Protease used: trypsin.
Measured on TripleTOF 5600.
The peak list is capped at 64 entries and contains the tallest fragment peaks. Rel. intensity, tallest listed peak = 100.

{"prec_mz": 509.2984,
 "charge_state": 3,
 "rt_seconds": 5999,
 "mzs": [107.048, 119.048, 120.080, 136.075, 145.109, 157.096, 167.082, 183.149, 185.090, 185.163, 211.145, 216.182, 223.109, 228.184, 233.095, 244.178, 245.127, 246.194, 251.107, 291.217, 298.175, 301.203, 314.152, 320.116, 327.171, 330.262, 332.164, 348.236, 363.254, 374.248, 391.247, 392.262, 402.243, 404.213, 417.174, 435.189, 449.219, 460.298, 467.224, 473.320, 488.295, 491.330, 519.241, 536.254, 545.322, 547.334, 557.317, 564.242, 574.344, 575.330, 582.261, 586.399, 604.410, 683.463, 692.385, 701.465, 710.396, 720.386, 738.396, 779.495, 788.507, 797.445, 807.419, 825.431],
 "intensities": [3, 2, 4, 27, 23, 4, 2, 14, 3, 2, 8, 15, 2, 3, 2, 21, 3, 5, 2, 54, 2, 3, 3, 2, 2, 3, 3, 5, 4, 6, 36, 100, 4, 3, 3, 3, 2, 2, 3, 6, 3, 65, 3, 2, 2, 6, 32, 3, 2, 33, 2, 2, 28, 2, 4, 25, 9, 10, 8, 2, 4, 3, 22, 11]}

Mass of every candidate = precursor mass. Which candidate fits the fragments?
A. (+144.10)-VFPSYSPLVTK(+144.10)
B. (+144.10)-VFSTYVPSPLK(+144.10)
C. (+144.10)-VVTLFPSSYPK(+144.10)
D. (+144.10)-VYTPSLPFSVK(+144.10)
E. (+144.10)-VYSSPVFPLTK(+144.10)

(A)
Matching b and y ions: 12 for A, 3 for B, 2 for C, 3 for D and 3 for E.

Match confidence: 0.99
Explained peaks: 120.080 = imm F; 136.075 = imm Y; 145.109 = intact tag; 157.096 = internal-PS-CO; 167.082 = internal-PS-H2O; 183.149 = internal-PL-CO; 185.090 = internal-PS; 211.145 = internal-PL; 216.182 = a1+; 244.178 = b1+; 245.127 = internal-FP; 291.217 = y1+; 298.175 = internal-SPL; 363.254 = a2+; 374.248 = y2-H2O+; 391.247 = b2+; 392.262 = y2+; 435.189 = internal-PSYS; 460.298 = a3+; 473.320 = y3-H2O+; 488.295 = b3+; 491.330 = y3+; 547.334 = a4+; 557.317 = b4-H2O+; 575.330 = b4+; 586.399 = y4-H2O+; 604.410 = y4+; 683.463 = y5-H2O+; 701.465 = y5+; 710.396 = a5+; 720.386 = b5-H2O+; 738.396 = b5+; 788.507 = y6+; 807.419 = b6-H2O+; 825.431 = b6+